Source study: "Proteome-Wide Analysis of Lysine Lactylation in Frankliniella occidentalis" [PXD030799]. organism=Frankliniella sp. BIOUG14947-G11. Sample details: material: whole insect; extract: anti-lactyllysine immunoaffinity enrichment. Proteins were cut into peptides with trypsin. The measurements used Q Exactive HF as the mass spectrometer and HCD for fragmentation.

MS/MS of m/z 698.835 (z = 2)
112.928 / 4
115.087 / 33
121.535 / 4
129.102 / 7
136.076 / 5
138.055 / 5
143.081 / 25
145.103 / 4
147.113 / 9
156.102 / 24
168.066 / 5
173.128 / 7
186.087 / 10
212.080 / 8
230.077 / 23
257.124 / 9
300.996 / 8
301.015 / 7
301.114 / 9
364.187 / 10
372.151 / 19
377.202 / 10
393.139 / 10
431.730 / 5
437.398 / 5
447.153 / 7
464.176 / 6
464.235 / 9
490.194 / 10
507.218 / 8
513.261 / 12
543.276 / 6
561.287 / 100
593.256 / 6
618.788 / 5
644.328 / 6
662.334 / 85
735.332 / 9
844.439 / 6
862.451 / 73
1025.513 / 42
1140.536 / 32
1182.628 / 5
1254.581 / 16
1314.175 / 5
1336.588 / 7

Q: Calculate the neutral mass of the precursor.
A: Neutral mass: 1395.655 Da; formula: (m/z − 1.00728) × 2.

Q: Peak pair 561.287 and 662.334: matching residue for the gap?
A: The observed gap, 101.047, agrees with the residue mass of threonine (T), 101.048.

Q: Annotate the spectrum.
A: y1 +K = 147.113, y3 +TE = 377.202, y4 +S = 464.235, y5 +P = 561.287, y6 +T = 662.334, y7 +K[+72.0211] = 862.451, y7^2 = 431.730, y8 +Y = 1025.513, y8^2 = 513.261, y9 +D = 1140.536, y10 +N = 1254.581, b2 +AA = 143.081, b3 +N = 257.124, b4 +D = 372.151, b6 +YK[+72.0211] = 735.332, y1-H2O = 129.102, y5-H2O = 543.276, y6-H2O = 644.328, y7-H2O = 844.439, y10-H2O^2 = 618.788, a2 = 115.087, int. AN = 186.087, int. ND = 230.077, int. AND = 301.114, int. YK[+72.0211] = 364.187, int. NDY = 393.139, int. ANDY = 464.176, int. NDYK[+72.0211] = 593.256, imm Y = 136.076

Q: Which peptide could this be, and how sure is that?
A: AANDYK[+72.0211]TPSTEK (confidence 0.90)